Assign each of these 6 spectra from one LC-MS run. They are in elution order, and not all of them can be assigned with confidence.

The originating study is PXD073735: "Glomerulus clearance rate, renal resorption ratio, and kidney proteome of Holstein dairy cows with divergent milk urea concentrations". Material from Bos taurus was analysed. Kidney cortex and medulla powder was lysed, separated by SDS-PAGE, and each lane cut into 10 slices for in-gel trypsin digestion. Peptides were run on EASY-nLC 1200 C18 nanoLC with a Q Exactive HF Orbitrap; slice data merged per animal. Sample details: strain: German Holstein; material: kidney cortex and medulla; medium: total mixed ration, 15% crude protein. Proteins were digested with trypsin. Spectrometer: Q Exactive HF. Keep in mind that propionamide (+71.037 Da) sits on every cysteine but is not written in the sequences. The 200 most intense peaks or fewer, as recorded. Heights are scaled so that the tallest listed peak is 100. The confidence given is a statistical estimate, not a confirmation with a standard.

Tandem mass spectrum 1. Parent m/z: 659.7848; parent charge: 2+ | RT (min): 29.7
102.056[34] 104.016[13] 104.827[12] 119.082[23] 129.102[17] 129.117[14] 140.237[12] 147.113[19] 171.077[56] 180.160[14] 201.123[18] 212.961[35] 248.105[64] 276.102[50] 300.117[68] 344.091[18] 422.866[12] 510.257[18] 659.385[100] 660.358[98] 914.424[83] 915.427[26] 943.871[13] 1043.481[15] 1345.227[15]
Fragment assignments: 102.056 immonium E, 129.102 y1-H2O, 147.113 y1, 248.105 a2, 276.102 b2, 510.257 y4, 914.424 y8, 915.427 y8 isotope, 1043.481 y9
Putative peptide: TCEPGYSP[+15.9949]SYK
Chance of being right: 30%
Lower-ranked matches: TCEP[+15.9949]GYSPSYK, probability 10%

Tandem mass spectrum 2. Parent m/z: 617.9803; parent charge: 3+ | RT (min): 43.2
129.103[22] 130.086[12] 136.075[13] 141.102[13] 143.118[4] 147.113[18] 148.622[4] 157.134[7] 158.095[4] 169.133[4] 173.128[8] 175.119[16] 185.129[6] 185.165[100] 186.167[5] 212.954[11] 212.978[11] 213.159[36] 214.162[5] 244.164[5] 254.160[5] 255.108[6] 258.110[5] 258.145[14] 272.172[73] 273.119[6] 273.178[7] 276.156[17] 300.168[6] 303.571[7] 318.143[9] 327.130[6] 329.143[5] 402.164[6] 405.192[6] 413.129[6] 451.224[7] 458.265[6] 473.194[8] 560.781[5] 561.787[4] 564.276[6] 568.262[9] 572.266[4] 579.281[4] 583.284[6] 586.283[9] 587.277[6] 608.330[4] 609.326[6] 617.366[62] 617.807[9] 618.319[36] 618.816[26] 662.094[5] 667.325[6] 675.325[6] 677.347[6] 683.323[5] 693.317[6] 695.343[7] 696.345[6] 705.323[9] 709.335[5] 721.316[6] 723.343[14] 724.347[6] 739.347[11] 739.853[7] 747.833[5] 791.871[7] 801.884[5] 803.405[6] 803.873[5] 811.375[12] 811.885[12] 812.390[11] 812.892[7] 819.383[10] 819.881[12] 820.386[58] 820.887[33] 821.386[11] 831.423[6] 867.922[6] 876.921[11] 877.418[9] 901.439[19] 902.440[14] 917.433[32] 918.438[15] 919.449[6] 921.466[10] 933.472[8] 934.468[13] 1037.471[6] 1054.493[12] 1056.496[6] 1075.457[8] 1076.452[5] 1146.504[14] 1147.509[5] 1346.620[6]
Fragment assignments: 129.103 y1-H2O, 130.086 y1-NH3, 136.075 immonium Y, 147.113 y1, 157.134 internal AL-CO, 185.129 internal AL, 185.165 a2, 186.167 a2 isotope, 213.159 b2, 214.162 b2 isotope, 255.108 internal GSQ-H2O, 258.110 internal QE, 258.145 y2-H2O, 273.119 internal GSQ, 276.156 y2, 329.143 internal QEA, 402.164 internal GSQE, 405.192 y3, 451.224 y7^2+, 568.262 y4, 675.325 y11-H2O^2+, 705.323 y5, 739.347 y12-H2O^2+, 739.853 y12-H2O^2+ isotope, 791.871 y13^2+, 811.375 y14-H2O^2+, 820.386 y14^2+, 820.887 y14^2+ isotope, 821.386 y14^2+ 2nd isotope, 867.922 y15-H2O^2+, 876.921 y15^2+, 877.418 y15^2+ isotope, 901.439 y7, 902.440 y7 isotope, 933.472 b9-H2O, 934.468 b9-NH3, 1037.471 y8-NH3, 1054.493 y8
Putative peptide: VLGSQEALH[+15.9949]PVHYEEK
Chance of being right: 70%

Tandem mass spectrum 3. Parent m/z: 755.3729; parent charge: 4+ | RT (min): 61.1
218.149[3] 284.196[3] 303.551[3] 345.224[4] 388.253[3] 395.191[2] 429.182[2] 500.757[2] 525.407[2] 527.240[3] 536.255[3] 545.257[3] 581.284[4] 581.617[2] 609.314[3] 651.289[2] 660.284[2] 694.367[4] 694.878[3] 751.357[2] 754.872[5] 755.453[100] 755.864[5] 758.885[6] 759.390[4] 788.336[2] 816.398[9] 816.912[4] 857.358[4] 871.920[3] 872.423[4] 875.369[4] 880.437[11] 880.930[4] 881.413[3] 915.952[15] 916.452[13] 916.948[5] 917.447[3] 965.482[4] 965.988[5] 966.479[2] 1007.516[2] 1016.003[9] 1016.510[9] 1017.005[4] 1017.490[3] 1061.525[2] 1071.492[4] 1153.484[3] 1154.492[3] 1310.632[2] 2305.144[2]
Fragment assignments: -
Putative peptide: unassigned

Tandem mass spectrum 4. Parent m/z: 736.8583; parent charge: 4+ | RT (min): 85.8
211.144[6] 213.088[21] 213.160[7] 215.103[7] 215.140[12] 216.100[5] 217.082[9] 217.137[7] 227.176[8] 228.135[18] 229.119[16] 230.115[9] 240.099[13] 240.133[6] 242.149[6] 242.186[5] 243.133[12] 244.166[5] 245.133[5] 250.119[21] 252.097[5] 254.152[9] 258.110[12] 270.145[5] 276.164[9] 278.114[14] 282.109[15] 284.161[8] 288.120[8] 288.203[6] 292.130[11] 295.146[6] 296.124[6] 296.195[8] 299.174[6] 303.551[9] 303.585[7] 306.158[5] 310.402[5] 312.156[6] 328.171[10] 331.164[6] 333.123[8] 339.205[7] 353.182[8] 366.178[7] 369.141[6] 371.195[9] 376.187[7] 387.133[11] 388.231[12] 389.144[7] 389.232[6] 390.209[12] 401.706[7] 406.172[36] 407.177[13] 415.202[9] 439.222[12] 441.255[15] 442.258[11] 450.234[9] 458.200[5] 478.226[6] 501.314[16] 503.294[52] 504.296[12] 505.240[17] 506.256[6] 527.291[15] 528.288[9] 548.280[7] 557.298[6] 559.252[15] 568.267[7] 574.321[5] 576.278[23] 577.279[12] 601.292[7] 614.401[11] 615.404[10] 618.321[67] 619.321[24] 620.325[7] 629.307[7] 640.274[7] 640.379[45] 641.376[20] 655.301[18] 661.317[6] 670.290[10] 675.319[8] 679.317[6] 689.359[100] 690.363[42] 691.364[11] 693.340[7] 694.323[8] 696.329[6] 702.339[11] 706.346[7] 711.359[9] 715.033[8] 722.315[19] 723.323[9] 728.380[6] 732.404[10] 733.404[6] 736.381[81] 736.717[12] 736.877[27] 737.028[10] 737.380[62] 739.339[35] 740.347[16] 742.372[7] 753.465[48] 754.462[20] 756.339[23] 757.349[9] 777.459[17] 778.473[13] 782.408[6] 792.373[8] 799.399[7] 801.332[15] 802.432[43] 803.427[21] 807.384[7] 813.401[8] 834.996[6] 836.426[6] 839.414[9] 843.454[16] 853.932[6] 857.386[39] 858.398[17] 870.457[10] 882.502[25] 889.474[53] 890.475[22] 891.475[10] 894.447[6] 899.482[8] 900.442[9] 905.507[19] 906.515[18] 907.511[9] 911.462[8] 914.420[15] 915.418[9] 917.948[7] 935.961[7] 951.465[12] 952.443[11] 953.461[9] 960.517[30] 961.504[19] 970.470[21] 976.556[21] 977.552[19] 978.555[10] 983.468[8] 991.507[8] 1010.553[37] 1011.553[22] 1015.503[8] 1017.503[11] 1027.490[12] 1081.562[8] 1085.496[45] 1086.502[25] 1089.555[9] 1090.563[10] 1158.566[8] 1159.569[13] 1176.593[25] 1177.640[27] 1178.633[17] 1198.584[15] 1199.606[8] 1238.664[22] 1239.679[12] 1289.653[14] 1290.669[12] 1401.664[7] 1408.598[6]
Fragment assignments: 250.119 a2, 276.164 y2, 278.114 b2, 284.161 internal SPV, 288.120 internal SEA, 328.171 internal PVM, 387.133 internal PDC, 389.144 b3-NH3, 390.209 y3, 406.172 b3, 407.177 b3 isotope, 415.202 internal SPVM, 441.255 internal PVMI, 503.294 y4, 504.296 y4 isotope, 505.240 b4, 548.280 a5, 559.252 b5-NH3, 576.278 b5, 577.279 b5 isotope, 601.292 y5-NH3, 618.321 y5, 619.321 y5 isotope, 620.325 y5 2nd isotope, 670.290 internal PDCSPV, 689.359 y6, 690.363 y6 isotope, 691.364 y6 2nd isotope, 722.315 b6-NH3, 723.323 b6-NH3 isotope, 739.339 b6, 740.347 b6 isotope, 802.432 y7, 889.474 y8, 890.475 y8 isotope, 891.475 y8 2nd isotope, 960.517 y9, 1089.555 y10, 1090.563 y10 isotope, 1158.566 y11-H2O, 1159.569 y11-NH3, 1176.593 y11
Putative peptide: NYQVAYPDCSPVMILSEASLADLNTR via the M+3 peak
Chance of being right: 99%

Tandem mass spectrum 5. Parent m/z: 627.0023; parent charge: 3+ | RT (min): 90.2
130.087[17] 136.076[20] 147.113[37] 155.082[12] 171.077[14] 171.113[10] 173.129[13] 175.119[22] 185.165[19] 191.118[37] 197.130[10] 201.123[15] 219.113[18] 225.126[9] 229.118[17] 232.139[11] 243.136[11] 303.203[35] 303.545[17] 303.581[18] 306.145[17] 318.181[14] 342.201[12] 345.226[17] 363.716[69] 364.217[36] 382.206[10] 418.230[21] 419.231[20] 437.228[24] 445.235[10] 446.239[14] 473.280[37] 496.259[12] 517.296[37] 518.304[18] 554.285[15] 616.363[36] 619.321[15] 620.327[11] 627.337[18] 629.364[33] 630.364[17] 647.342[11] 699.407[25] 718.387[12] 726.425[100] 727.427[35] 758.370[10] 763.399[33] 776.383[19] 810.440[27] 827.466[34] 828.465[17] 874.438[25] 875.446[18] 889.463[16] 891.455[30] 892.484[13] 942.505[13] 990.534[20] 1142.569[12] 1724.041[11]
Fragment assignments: 130.087 y1-NH3, 147.113 y1, 171.113 b2, 303.203 y3, 318.181 b3, 342.201 internal VEL, 382.206 y7^2+, 418.230 y4, 437.228 y8-H2O^2+, 446.239 y8^2+, 517.296 y5, 518.304 y5 isotope, 616.363 y6, 647.342 b6, 699.407 y7-CH4SO, 758.370 b7-H2O, 763.399 y7, 776.383 b7, 827.466 y8-CH4SO, 828.465 y8-CH4SO isotope, 874.438 y8-NH3, 875.446 y8-NH3 isotope, 889.463 b8, 891.455 y8, 990.534 y9
Putative peptide: LGFSE[+14.0157]VELVQM[+15.9949]VVDGVK
Chance of being right: 80%
Lower-ranked matches: LGFSEVE[+14.0157]LVQM[+15.9949]VVDGVK, probability 5%

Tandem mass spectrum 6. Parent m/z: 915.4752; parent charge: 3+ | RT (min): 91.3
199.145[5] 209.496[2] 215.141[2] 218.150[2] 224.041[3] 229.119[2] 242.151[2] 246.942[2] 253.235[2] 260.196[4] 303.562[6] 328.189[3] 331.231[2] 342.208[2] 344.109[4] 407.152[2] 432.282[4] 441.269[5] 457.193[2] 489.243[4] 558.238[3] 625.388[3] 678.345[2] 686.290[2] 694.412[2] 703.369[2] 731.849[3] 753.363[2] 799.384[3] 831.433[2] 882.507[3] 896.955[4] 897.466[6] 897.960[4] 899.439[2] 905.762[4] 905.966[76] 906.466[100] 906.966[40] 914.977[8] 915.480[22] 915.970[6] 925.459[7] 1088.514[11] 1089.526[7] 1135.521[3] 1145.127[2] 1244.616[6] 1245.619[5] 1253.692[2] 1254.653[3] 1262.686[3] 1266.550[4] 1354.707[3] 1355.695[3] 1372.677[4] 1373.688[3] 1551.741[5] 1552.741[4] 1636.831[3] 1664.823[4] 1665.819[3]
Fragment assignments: 199.145 b2, 218.150 y2, 328.189 b3, 331.231 y3, 432.282 y4, 441.269 b4, 625.388 b6, 694.412 b7-H2O, 925.459 y8, 1088.514 y9, 1089.526 y9 isotope, 1244.616 y11, 1245.619 y11 isotope, 1253.692 b12-H2O, 1372.677 y12, 1373.688 y12 isotope
Putative peptide: VVELLASALM[+15.9949]DLVQGVYYENSTLAK via the M+2 peak
Chance of being right: 80%
Lower-ranked matches: VVELLASALM[+15.9949]DLVQ[+0.9840]GVYYENSTLAK via the M+1 peak, probability 10%